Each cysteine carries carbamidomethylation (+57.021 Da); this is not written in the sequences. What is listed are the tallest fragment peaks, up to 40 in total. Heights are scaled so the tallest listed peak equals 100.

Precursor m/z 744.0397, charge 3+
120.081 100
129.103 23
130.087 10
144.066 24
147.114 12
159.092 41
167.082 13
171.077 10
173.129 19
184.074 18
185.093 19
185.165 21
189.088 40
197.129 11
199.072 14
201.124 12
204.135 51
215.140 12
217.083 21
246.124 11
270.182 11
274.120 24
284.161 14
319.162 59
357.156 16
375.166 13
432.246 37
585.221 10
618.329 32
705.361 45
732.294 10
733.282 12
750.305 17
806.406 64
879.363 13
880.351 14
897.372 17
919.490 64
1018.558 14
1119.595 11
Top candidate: DTNGSQFFITTVITSWLDGK
Confidence in the match: high
Modifications: none
Elemental formula: C101H152N24O33
Precursor error: +0.9 ppm
Explained intensity: 87%
Bond coverage: 13 of 19
Organism: Neurospora crassa
Peak identities: 120.081: immonium F; 129.103: y1-H2O; 130.087: y1-NH3; 147.114: y1; 159.092: immonium W; 173.129: internal-TV-CO; 189.088: a2; 197.129: internal-IT-H2O; 199.072: b2-H2O; 201.124: internal-TV; 204.135: y2; 215.140: internal-IT; 217.083: b2; 246.124: internal-SW-CO; 274.120: internal-SW; 319.162: y3; 357.156: internal-TSW-H2O; 375.166: internal-TSW; 432.246: y4; 585.221: b6-H2O; 618.329: y5; 705.361: y6; 732.294: b7-H2O; 733.282: b7-NH3; 750.305: b7; 806.406: y7; 879.363: b8-H2O; 880.351: b8-NH3; 897.372: b8; 919.490: y8; 1018.558: y9; 1119.595: y10

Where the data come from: Source species: Neurospora crassa. Recorded for this sample: strain: FGSC 2489; genotype: wild type; medium: Vogel's salts, pre-grown on 2% sucrose; treatment: cellobiose; dose: 0.5%; time: 2 minute. Peptides were generated by digestion with trypsin. Recorded on Q Exactive.